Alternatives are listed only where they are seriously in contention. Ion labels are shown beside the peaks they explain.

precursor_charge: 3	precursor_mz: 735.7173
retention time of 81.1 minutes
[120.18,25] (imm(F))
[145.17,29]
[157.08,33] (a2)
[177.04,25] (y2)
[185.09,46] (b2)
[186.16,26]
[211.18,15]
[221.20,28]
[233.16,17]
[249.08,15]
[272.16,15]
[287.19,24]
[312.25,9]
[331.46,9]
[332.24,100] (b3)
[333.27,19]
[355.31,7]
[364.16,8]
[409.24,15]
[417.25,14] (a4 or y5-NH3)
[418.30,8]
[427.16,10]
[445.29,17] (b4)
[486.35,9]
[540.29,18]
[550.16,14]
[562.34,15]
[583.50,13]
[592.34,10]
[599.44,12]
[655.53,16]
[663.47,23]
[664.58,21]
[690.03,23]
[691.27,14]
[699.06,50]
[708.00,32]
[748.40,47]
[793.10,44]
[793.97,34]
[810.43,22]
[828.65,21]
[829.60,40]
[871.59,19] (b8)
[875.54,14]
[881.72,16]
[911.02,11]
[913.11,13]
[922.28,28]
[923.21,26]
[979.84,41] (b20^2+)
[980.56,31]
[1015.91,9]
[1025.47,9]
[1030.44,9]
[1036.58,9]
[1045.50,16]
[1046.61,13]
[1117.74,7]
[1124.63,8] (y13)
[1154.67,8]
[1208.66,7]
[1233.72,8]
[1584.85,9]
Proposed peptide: ALFLPPMTLPPHGPASGSSVAAS (prob. 90%)
PTMs: none; Chemical formula: C100H157N25O29S; Calculated monoisotopic mass: 2204.1300 Da; Precursor error: +0.0 ppm; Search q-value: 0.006; Protein match: Protein C10 (Grcc10, O35127); Protein's organism: Mus musculus

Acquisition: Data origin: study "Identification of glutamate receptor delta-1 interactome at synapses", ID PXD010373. Biological source: Mus musculus. The study maps proteins that bind the glutamate receptor delta-1 (GluD1) at developing synapses, to explain how it organises inhibitory synapses. GluD1 was immunoprecipitated from synaptic membrane fractions of postnatal day 15 mouse brains in three independent replicates, each compared with a control pull-down using total rabbit IgG. The sample: strain: Swiss; material: brain synaptic membrane fraction; time: postnatal day 15; extract: immunoprecipitation, on-bead tryptic digest. The digestion used trypsin. The fragmentation method was HCD, and the measurements were made on Orbitrap Fusion Lumos. Fragments were measured at unit resolution, so match them within 0.5 m/z.